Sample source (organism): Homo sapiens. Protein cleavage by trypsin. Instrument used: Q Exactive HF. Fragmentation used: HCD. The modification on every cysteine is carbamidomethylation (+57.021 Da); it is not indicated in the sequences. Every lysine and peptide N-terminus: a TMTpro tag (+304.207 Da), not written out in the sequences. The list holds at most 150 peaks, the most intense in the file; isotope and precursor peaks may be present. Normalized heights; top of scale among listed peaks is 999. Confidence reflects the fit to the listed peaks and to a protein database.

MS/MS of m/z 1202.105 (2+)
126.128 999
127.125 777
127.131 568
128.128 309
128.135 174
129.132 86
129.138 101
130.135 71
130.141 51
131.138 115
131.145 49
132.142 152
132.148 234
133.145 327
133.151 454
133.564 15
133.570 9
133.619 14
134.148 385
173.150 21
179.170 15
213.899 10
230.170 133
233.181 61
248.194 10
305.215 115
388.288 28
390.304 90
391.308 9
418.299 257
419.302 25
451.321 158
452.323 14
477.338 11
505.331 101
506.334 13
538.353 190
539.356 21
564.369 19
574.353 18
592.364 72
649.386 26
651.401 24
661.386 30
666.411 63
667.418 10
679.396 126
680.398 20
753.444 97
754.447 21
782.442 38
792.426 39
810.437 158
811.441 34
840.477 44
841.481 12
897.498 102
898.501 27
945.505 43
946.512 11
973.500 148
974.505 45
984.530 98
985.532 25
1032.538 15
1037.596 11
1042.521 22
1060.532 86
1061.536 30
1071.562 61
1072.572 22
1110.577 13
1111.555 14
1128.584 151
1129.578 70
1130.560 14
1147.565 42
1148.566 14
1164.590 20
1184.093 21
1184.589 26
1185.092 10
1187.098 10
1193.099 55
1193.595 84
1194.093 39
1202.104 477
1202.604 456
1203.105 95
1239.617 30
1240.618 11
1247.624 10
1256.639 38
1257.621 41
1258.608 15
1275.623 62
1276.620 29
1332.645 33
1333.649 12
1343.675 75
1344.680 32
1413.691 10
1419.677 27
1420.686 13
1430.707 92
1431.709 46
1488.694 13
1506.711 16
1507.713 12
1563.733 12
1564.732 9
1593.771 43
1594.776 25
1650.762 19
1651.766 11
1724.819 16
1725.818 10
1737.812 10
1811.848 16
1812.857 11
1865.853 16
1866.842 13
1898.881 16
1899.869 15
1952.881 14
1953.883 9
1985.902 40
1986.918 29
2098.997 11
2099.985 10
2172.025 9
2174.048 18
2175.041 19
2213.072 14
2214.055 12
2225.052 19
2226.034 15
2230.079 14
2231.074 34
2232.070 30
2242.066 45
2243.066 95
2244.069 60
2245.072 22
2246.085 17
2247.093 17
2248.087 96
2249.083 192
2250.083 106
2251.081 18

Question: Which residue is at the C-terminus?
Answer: K (lysine).

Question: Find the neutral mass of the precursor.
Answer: 2402.195 Da, where the mass equals 2 times (m/z − 1.00728).

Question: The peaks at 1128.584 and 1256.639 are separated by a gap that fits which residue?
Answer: Delta = 128.055; match: glutamine (Q) (residue mass 128.059).

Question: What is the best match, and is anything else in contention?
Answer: LSSSMYSSQGSSGSSQSK (0.99)

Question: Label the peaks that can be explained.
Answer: [(126.128, "reporter"), (127.125, "reporter"), (127.131, "reporter"), (128.128, "reporter"), (128.135, "reporter"), (129.132, "reporter"), (129.138, "reporter"), (130.135, "reporter"), (130.141, "reporter"), (131.138, "reporter"), (131.145, "reporter"), (132.142, "reporter"), (132.148, "reporter"), (133.145, "reporter"), (133.151, "reporter"), (134.148, "reporter"), (305.215, "cleaved tag"), (390.304, "a1"), (391.308, "a1 M+1"), (418.299, "b1"), (419.302, "b1 M+1"), (451.321, "y1"), (452.323, "y1 M+1"), (477.338, "a2"), (505.331, "b2"), (506.334, "b2 M+1"), (538.353, "y2"), (539.356, "y2 M+1"), (564.369, "a3"), (574.353, "b3-18"), (592.364, "b3"), (649.386, "y3-17"), (651.401, "a4"), (661.386, "b4-18"), (666.411, "y3"), (667.418, "y3 M+1"), (679.396, "b4"), (680.398, "b4 M+1"), (753.444, "y4"), (754.447, "y4 M+1"), (782.442, "a5"), (792.426, "b5-18"), (810.437, "b5"), (811.441, "b5 M+1"), (840.477, "y5"), (841.481, "y5 M+1"), (897.498, "y6"), (898.501, "y6 M+1"), (945.505, "a6"), (946.512, "a6 M+1"), (973.500, "b6"), (974.505, "b6 M+1"), (984.530, "y7"), (985.532, "y7 M+1"), (1032.538, "a7"), (1042.521, "b7-18"), (1060.532, "b7"), (1061.536, "b7 M+1"), (1071.562, "y8"), (1072.572, "y8 M+1"), (1110.577, "y9-18"), (1111.555, "y9-17"), (1128.584, "y9"), (1129.578, "y9 M+1"), (1147.565, "b8"), (1148.566, "b8 M+1"), (1193.099, "precursor-18(2+)"), (1193.595, "precursor-18(2+) M+1"), (1194.093, "precursor-18(2+) M+2"), (1202.104, "precursor(2+)"), (1202.604, "precursor(2+) M+1"), (1203.105, "precursor(2+) M+2"), (1239.617, "y10-17"), (1240.618, "y10-17 M+1"), (1247.624, "a9"), (1256.639, "y10"), (1257.621, "b9-18"), (1258.608, "b9-17"), (1275.623, "b9"), (1276.620, "b9 M+1"), (1332.645, "b10"), (1333.649, "b10 M+1"), (1343.675, "y11"), (1344.680, "y11 M+1"), (1413.691, "y12-17"), (1419.677, "b11"), (1420.686, "b11 M+1"), (1430.707, "y12"), (1431.709, "y12 M+1"), (1488.694, "b12-18"), (1506.711, "b12"), (1507.713, "b12 M+1"), (1563.733, "b13"), (1564.732, "b13 M+1"), (1593.771, "y13"), (1594.776, "y13 M+1"), (1650.762, "b14"), (1651.766, "b14 M+1"), (1724.819, "y14"), (1725.818, "y14 M+1"), (1811.848, "y15"), (1812.857, "y15 M+1"), (1865.853, "b16"), (1866.842, "b16 M+1"), (1898.881, "y16"), (1899.869, "y16 M+1"), (1952.881, "b17"), (1953.883, "b17 M+1"), (1985.902, "y17"), (1986.918, "y17 M+1")]

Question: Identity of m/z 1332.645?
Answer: The peak at m/z 1332.645 belongs to b10, i.e. the first 10 residues (LSSSMYSSQG), charge 1+.

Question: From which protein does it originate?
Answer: Mediator of RNA polymerase II transcription subunit 1 (MED1, Q15648), residues 1127 to 1144.

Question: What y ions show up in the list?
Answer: y1, y2, y3, y4, y5, y6, y7, y8, y9, y10, y11, y12, y13, y14, y15, y16 and y17.

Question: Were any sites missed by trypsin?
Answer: Zero missed sites.